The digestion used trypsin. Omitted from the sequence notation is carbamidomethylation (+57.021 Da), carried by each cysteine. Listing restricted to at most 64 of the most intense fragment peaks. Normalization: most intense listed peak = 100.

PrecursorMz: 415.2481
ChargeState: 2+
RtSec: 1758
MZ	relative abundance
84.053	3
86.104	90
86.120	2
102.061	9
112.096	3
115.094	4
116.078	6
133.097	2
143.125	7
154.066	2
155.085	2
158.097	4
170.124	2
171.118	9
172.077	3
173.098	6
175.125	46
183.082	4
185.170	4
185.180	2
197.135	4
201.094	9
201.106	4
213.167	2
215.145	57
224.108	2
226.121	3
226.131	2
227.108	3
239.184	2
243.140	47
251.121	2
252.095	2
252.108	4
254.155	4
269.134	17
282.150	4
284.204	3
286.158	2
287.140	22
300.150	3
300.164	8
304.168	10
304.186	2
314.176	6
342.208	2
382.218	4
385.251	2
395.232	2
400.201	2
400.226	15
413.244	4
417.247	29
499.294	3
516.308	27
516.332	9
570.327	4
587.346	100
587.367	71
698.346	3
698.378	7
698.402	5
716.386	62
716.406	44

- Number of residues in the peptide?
  It contains 7 residues.

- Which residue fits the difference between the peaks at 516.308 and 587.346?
  For a gap of 71.038, the match is alanine (A), with residue mass 71.037.

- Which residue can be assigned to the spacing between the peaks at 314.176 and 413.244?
  The spacing of 99.068 matches valine (V), whose residue mass is 99.068.

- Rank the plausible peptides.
  IEAVIER
Reliability: 0.95
Other possibilities: none

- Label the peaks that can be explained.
  287.140: y2-NH3
314.176: b3
395.232: b4-H2O
400.226: y3-NH3
413.244: b4
417.247: y3
499.294: y4-NH3
516.308: y4
570.327: y5-NH3
587.346: y5
698.378: y6-H2O
716.386: y6

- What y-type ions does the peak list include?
  y3, y4, y5 and y6.

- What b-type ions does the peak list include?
  b3 and b4.

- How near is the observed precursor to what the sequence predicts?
  Since the calculated m/z is 415.2425, the error works out to +13.4 ppm.